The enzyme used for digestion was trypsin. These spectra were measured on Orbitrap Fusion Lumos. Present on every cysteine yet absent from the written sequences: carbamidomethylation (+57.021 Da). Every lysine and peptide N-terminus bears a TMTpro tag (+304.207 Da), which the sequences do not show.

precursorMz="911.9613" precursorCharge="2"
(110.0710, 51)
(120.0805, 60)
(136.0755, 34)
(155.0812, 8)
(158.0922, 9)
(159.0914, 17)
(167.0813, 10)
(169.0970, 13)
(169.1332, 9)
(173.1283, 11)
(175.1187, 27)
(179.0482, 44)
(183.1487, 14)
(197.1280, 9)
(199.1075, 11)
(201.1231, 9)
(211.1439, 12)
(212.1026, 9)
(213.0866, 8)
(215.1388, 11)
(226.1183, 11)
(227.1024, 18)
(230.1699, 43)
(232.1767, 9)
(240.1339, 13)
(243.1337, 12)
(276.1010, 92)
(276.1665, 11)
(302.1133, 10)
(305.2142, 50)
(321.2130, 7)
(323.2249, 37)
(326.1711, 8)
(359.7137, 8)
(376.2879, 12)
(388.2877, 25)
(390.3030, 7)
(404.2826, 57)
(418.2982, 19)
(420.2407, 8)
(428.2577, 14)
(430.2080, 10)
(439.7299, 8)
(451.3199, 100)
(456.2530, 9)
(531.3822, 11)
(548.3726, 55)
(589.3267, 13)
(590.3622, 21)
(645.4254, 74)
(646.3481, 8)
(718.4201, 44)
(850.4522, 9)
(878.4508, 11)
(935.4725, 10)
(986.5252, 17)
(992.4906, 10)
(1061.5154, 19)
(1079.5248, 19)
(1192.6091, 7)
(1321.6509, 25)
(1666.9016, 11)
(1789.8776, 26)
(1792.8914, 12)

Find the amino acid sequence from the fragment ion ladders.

A neutral mass of 1821.908 Da follows from the precursor at m/z 911.9613 with charge 2+.

In the b series, reading runs from the N-terminus and begins at a proton (1.007):
b1 404.2826: +403.2753 = V with the terminal +304.21
b2 590.3622: +186.0796 = W
b3 718.4201: +128.0579 = Q
b4 878.4508: +160.0307 = C(+57.02)
b5 935.4725: +57.0217 = G
b6 992.4906: +57.0181 = G
b7 1079.5248: +87.0342 = S
b8 1192.6091: +113.0843 = L/I
b9 1321.6509: +129.0418 = E
End of the b ladder to MH+ - H2O: 483.25 = a gap (residues unknown)

That gives VWQCGGSLE<483.25>; these steps do not settle the rest. I and L are not distinguished.

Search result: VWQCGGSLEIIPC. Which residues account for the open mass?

483.25: IIPC(cam), 483.252 by calculation
The peptide's calculated mass is 1821.908 Da.

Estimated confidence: near certain, 99%
Fragment annotation: immonium W (159.09); y1+ (179.05); y2+ (276.10); whole tag (305.21); a1+ (376.29); b1+ (404.28); b2+ (590.36); b3+ (718.42); a4+ (850.45); b4+ (878.45); b5+ (935.47); b6+ (992.49); b7-H2O+ (1061.52); b7+ (1079.52); b8+ (1192.61); b9+ (1321.65)